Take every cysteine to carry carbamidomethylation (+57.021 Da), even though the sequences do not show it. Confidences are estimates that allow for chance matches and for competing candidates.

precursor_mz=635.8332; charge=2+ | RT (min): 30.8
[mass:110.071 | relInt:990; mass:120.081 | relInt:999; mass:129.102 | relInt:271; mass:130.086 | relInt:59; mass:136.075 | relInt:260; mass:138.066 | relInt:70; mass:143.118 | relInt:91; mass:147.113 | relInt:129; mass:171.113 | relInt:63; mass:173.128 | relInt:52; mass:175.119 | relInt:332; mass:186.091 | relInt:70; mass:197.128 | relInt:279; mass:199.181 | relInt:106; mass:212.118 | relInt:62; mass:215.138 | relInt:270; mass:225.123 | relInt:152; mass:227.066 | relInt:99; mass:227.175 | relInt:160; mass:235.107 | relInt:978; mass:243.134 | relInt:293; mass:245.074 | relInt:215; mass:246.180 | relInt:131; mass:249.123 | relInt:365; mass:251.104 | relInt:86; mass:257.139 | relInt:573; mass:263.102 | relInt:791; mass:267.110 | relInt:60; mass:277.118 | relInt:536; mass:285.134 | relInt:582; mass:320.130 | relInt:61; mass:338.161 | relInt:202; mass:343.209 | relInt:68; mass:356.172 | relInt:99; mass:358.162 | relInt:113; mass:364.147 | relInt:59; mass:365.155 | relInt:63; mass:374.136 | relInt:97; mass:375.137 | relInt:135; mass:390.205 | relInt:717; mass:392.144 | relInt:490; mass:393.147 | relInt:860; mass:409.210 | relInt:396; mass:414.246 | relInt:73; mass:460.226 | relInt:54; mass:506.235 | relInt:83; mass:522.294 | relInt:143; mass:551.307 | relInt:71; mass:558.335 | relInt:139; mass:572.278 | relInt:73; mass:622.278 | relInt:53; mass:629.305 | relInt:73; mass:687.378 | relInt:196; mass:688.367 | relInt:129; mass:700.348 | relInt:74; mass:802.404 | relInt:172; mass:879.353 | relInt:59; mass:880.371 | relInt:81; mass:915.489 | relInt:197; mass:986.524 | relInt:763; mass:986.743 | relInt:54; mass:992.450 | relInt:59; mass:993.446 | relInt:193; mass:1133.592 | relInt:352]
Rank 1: HFALDEAQLAR
Assignment confidence: 0.99
Other possibilities: nothing close
Calculated monoisotopic mass: 1269.6466 Da; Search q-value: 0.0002
Peak labels:
mz,ion
110.07,immonium H
120.08,immonium F
175.12,y1
257.14,a2
285.13,b2
338.16,b3-H2O
356.17,b3
358.16,internal LDE
558.34,y5
687.38,y6
802.40,y7
915.49,y8
986.52,y9
1133.59,y10

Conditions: For digestion, trypsin was used. Instrument and fragmentation method: Q Exactive, HCD.